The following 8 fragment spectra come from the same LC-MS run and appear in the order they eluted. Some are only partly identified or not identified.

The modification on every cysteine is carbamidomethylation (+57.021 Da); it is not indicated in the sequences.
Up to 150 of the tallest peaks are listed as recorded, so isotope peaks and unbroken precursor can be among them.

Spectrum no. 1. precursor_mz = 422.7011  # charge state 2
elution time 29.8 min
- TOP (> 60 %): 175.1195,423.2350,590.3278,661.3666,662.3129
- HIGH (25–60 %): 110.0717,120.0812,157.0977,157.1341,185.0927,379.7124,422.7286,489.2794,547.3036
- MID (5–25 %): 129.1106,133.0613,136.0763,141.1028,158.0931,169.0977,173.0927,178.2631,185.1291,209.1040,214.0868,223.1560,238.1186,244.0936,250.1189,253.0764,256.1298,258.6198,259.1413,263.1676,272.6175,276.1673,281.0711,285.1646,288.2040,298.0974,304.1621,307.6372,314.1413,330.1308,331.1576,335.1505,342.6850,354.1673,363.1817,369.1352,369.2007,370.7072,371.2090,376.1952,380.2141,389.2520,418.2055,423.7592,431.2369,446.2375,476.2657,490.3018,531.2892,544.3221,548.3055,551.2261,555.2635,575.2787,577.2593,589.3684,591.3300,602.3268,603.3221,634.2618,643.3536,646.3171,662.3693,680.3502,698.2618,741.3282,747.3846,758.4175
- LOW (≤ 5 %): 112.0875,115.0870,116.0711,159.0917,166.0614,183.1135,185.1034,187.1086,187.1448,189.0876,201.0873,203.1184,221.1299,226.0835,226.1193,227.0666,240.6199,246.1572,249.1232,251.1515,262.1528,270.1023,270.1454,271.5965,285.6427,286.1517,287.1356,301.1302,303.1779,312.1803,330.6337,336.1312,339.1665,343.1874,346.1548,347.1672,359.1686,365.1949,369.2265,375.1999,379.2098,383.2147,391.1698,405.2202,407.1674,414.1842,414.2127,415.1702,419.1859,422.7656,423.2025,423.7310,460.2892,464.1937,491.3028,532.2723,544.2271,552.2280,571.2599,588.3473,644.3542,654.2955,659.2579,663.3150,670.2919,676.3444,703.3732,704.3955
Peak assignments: imm(H) 110.07 | imm(R-NH3) 112.09 | y1-NH3 158.09 | y1 175.12 | a2 270.10 | b2 298.10 | y6++ 342.69 | y6++ 13C 343.19 | y3-NH3 346.15 | y3 363.18 | b3 369.14 | parent-NH3++ 414.18 | y4 476.27 | y5 547.30 | y5 13C 548.31
Likeliest peptide: CHAIGMR
ID confidence: 0.80
Apparently also in the isolation window: ESHAHDVTITR (3+, m/z 422.55): y2 276.17 | y3 389.25 | y4 490.30 | y5 589.37 | y6 704.40

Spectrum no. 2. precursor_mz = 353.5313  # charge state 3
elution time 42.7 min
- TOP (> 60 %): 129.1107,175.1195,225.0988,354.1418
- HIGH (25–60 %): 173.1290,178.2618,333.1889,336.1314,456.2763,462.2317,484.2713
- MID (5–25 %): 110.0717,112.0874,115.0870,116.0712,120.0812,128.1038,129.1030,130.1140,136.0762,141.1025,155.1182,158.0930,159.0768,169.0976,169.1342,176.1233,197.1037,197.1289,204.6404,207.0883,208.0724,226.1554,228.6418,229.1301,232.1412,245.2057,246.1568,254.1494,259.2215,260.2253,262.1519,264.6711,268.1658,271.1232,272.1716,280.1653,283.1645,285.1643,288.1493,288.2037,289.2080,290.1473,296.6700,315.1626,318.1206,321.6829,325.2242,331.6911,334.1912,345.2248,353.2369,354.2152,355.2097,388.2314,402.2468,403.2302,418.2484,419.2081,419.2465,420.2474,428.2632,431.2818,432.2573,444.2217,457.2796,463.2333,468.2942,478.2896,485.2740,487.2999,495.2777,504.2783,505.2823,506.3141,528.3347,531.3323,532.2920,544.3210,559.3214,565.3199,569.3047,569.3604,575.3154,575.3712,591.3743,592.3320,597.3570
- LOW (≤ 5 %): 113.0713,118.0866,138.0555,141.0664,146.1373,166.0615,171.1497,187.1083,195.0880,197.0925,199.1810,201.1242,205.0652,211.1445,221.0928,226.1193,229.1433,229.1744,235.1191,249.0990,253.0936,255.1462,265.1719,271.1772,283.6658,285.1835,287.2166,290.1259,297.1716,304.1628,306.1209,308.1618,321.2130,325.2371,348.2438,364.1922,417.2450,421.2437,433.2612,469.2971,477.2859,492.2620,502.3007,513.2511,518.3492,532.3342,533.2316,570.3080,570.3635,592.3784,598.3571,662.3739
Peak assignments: imm(R-NH3) 112.09 | y1-NH3 158.09 | y1 175.12 | y1 13C 176.12 | y2-NH3 229.13 | y2 246.16 | b2-NH3 271.12 | b2 288.15 | y3 333.19 | y3 13C 334.19 | y4-H2O 444.22 | a4 456.28 | a4 13C 457.28 | y4 462.23 | y4 13C 463.23 | b4 484.27 | b4 13C 485.27 | a5 569.36 | a5 13C 570.36 | y5 575.32 | b5 597.36 | b5 13C 598.36
Likeliest peptide: MRPVLESAR
ID confidence: 0.98
Matched intensity: 27% | Protein: Potassium-efflux system protein (RHE_CH00633, Q2KCI7) | Protein positions: 403-411 | Taxon: Rhizobium etli

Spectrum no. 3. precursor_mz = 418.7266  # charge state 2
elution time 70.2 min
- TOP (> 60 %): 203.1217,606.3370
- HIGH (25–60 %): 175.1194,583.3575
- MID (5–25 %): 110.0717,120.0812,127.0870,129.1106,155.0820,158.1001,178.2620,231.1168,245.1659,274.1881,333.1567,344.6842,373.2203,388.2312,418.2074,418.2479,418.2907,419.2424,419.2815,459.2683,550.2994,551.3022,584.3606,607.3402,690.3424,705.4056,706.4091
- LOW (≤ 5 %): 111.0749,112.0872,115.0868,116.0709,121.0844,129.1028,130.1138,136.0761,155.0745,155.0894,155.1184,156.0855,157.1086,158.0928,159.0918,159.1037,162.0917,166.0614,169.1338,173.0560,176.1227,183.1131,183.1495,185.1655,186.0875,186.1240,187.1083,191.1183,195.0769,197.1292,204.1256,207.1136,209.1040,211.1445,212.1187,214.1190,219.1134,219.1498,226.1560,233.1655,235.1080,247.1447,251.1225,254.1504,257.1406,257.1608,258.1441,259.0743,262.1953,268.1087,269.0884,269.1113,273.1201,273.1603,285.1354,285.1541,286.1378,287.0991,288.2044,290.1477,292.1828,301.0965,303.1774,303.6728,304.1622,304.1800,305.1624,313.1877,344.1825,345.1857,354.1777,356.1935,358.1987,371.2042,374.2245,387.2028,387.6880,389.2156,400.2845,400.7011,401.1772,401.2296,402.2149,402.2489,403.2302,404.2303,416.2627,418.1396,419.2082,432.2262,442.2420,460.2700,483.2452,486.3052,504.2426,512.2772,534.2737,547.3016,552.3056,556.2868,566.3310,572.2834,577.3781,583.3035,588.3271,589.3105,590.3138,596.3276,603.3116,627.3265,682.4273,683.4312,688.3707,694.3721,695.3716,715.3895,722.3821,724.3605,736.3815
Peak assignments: imm(R-NH3) 112.09 | imm(F) 120.08 | imm(F) 13C 121.08 | y1-H2O 157.11 | y1-NH3 158.09 | y1 175.12 | y1 13C 176.12 | int AN 186.09 | int NV-CO 186.12 | int FA-CO 191.12 | a2 203.12 | a2 13C 204.13 | int NV 214.12 | int FA 219.11 | int VF-CO 219.15 | b2 231.12 | int VF 247.14 | y2-NH3 257.16 | y2 274.19 | int ANV 285.15 | y5++ 303.67 | int FAN 333.16 | y3-NH3 371.20 | y3 388.23 | int VFAN 432.23 | y4-NH3 442.24 | y4 459.27 | y4 13C 460.27 | y5-NH3 589.31 | y5-NH3 13C 590.31 | y5 606.34 | y5 13C 607.34 | y6 705.41 | y6 13C 706.41
Likeliest peptide: MVFANVR
ID confidence: 0.95
Matched intensity: 50% | Protein: Hypothetical conserved protein (RHE_CH02937, Q2K632) | Protein positions: 88-94 | Taxon: Rhizobium etli

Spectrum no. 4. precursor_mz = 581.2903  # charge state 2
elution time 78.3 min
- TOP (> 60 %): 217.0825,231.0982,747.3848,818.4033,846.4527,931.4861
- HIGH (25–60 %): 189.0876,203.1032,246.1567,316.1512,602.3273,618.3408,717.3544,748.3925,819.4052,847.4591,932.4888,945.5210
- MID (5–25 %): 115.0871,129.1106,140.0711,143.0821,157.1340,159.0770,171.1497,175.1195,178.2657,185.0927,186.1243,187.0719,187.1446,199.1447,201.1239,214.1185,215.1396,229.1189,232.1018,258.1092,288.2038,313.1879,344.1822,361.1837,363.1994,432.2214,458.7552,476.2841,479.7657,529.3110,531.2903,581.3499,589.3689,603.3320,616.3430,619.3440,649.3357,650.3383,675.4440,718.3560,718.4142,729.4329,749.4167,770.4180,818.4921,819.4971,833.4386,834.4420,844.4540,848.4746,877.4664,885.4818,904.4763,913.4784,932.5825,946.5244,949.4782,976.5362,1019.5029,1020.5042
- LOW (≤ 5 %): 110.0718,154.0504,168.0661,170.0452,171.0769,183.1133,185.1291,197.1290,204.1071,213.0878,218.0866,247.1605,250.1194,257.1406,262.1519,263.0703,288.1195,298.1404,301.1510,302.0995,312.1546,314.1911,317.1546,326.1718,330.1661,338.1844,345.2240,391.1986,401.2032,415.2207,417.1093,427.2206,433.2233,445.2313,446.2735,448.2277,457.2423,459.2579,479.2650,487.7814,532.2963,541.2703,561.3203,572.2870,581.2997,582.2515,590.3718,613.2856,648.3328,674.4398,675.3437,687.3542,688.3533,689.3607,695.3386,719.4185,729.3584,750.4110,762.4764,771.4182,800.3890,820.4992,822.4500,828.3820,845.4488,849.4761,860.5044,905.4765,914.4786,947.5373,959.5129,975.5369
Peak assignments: y1 175.12 | a2 203.10 | a2 13C 204.11 | b2-H2O 213.09 | b2 231.10 | b2 13C 232.10 | y2 246.16 | y2 13C 247.16 | y5-H2O++ 257.14 | int ADA 258.11 | int TDA 288.12 | int LTD-H2O 312.15 | b3-H2O 326.17 | int LTD 330.17 | b3 344.18 | y3 361.18 | int LTDA 401.20 | b4-H2O 427.22 | y4 432.22 | y4 13C 433.22 | b4 445.23 | y9-H2O++ 457.24 | y5 531.29 | y5 13C 532.30 | parent-H2O++ 572.29 | y6 602.33 | y6 13C 603.33 | b6-H2O 613.29 | y7 717.35 | y7 13C 718.36 | y8-H2O 800.39 | y8 818.40 | y8 13C 819.41 | y9-H2O 913.48 | y9-H2O 13C 914.48 | y9 931.49 | y9 13C 932.49
Likeliest peptide: TELTDAVADAR
ID confidence: 0.99
Matched intensity: 39% | Protein: Carbamoyl-phosphate-synthetase protein (RHE_CH01519, Q2KA14) | Protein positions: 164-174 | Taxon: Rhizobium etli
Apparently also in the isolation window: ALQVVSDTVAR (2+, m/z 579.83): b2 185.13 | b3 313.19 | y3 345.22 | y4 446.27 | y6 648.33

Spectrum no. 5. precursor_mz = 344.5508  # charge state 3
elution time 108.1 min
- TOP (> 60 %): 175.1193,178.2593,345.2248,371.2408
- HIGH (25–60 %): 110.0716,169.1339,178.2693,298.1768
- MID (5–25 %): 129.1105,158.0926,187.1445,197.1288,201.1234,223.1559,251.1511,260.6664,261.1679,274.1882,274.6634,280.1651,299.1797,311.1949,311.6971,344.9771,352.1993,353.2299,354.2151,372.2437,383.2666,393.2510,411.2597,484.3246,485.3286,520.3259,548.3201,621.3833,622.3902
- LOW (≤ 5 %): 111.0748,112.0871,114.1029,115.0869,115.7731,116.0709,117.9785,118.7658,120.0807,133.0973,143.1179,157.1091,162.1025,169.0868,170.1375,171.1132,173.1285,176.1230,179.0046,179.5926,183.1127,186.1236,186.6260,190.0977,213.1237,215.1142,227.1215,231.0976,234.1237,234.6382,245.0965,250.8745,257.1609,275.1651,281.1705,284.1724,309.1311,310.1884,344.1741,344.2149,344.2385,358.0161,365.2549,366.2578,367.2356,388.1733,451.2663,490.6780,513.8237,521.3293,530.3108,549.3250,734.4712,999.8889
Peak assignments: no assignments
Likeliest peptide: unknown

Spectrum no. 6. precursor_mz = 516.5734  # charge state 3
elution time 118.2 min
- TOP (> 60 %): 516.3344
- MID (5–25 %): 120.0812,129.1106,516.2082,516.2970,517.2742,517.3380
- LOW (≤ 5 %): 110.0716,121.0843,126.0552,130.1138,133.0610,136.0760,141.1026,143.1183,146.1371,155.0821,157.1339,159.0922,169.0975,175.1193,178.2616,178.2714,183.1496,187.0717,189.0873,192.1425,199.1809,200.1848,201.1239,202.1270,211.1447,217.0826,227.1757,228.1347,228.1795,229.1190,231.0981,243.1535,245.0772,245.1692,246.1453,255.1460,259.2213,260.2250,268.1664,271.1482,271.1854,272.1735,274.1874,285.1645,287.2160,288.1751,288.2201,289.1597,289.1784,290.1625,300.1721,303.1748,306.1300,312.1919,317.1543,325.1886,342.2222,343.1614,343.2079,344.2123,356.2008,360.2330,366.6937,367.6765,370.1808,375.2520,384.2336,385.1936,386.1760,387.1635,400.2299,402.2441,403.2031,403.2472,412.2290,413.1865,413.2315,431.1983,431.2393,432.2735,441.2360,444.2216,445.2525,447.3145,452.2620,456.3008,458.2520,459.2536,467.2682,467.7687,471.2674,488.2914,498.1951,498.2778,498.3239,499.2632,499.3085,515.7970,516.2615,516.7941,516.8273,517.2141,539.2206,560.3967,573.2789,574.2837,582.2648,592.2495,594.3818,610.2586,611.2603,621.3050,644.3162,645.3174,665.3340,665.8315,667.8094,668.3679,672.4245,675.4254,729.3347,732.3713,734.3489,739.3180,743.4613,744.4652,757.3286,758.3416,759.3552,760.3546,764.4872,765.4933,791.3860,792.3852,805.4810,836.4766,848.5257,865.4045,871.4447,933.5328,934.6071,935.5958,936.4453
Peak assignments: imm(H) 110.07 | imm(F) 120.08 | imm(F) 13C 121.08 | imm(W) 159.09 | y1 175.12 | y2-NH3 255.15 | y2 272.17 | y3 458.25 | y3 13C 459.25 | b6 539.22 | y4 573.28 | y4 13C 574.28 | a7 582.26 | b7-H2O 592.25 | b7 610.26 | b7 13C 611.26 | y5 644.32 | y5 13C 645.32 | a8 729.33 | b8-H2O 739.32 | b8 757.33 | y6 791.39 | y6 13C 792.39
Likeliest peptide: EHGSAGAFFADWPR
ID confidence: 0.99
Matched intensity: 11% | Protein: Probable DNA glycosylase protein (RHE_CH00556, Q2KCR2) | Protein positions: 120-133 | Taxon: Rhizobium etli

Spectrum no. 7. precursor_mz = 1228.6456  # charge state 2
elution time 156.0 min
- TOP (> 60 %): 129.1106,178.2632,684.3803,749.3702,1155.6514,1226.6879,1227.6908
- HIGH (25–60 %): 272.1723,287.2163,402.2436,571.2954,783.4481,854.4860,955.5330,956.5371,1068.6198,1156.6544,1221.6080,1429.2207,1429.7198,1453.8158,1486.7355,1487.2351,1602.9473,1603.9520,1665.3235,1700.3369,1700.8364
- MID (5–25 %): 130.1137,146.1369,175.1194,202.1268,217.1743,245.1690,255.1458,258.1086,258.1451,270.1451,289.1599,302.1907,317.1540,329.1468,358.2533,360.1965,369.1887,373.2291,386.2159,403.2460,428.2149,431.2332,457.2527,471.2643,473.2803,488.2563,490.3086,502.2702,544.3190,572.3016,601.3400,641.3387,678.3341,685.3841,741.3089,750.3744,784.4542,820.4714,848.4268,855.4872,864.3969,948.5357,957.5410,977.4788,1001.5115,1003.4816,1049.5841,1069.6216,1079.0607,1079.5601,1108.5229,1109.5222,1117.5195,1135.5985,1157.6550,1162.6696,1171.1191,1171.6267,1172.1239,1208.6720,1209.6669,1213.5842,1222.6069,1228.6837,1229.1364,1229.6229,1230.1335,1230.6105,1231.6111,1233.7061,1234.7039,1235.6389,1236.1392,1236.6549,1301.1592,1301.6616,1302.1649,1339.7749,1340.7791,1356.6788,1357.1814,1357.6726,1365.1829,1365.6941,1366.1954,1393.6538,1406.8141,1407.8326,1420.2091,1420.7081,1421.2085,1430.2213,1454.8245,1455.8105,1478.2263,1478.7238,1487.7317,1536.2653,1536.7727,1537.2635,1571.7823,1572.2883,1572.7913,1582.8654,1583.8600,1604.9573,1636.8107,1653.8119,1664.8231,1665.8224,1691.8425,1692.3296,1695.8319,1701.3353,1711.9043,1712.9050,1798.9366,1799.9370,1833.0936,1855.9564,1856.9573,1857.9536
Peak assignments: no assignments
Likeliest peptide: no reliable match

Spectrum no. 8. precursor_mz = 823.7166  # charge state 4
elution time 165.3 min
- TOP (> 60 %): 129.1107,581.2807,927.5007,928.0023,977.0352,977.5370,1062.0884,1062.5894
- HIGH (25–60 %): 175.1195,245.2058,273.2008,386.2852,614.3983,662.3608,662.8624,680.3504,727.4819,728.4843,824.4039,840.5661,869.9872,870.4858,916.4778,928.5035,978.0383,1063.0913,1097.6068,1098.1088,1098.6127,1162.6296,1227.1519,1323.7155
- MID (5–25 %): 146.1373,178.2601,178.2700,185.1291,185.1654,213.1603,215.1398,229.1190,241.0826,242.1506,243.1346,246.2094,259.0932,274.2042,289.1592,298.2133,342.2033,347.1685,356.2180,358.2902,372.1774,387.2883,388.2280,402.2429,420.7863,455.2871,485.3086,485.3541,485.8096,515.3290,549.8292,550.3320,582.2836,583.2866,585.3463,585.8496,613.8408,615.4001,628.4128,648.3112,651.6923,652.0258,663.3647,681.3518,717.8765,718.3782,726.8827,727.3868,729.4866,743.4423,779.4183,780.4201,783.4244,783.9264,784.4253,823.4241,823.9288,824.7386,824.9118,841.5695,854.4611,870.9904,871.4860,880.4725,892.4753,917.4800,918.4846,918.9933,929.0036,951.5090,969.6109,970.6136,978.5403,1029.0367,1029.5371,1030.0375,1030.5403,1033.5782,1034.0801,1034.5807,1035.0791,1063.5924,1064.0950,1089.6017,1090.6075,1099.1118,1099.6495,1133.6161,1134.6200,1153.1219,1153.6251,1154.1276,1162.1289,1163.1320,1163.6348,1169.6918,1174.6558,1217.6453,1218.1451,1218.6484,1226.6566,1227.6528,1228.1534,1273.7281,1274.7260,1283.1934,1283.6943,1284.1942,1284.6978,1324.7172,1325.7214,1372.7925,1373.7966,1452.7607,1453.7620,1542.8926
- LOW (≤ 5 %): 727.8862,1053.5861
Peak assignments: no assignments
Likeliest peptide: unassigned

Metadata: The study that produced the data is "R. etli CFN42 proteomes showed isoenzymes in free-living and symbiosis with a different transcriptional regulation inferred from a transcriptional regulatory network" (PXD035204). The sample material stems from Rhizobium etli CFN 42. Conditions of this sample: strain: CFN42; material: free-living cells; setting: free-living culture; time: 6 h growth; medium: minimal medium with ammonium chloride and succinate. For digestion, trypsin was used. Note that the data were acquired on LTQ with HCD fragmentation.